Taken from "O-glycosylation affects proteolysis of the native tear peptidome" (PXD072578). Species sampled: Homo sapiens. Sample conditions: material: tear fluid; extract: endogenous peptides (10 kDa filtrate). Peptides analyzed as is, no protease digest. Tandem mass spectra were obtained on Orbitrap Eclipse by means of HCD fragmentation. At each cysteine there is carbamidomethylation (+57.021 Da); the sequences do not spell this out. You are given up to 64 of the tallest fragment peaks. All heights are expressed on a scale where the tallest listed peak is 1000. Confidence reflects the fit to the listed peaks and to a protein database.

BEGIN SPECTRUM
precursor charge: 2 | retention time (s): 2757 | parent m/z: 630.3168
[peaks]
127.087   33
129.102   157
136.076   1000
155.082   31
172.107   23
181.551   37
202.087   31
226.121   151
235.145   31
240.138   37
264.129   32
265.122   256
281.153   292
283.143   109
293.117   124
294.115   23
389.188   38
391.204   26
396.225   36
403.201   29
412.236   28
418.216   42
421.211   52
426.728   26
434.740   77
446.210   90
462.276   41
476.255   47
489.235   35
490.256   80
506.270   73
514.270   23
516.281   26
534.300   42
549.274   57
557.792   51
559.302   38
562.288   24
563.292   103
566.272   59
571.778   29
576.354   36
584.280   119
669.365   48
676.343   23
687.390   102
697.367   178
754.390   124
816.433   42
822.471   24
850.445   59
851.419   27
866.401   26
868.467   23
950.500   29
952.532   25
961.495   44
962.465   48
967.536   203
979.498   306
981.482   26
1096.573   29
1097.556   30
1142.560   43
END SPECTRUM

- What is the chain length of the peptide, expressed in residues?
  Length: 10 residues.

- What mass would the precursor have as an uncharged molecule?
  1258.619 Da, the result of (m/z minus 1.00728) times 2.

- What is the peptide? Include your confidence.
  1) YEKYLGPQYV (0.99)

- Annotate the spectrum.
  281.153 (y2) | 506.270 (y4) | 563.292 (y5) | 967.536 (y8) | 1096.573 (y9) | 293.117 (b2) | 421.211 (b3) | 584.280 (b4) | 697.367 (b5) | 754.390 (b6) | 851.419 (b7) | 979.498 (b8) | 490.256 (b8++) | 1142.560 (b9) | 571.778 (b9++) | 391.204 (y3-H2O) | 489.235 (y4-NH3) | 950.500 (y8-NH3) | 403.201 (b3-H2O) | 566.272 (b4-H2O) | 961.495 (b8-H2O) | 962.465 (b8-NH3) | 265.122 (a2) | 669.365 (a5) | 127.087 (internal GP-CO) | 155.082 (internal GP) | 226.121 (internal PQ) | 283.143 (internal GPQ) | 389.188 (internal PQY) | 396.225 (internal LGPQ) | 446.210 (internal GPQY) | 462.276 (internal KYLG) | 534.300 (internal EKYL) | 136.076 (imm. Y)

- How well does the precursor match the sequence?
  Referenced to the computed m/z of 630.3190, the error is -3.4 ppm.

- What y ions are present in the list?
  y2, y4, y5, y8 and y9.

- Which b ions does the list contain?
  b2, b3, b4, b5, b6, b7, b8 and b9.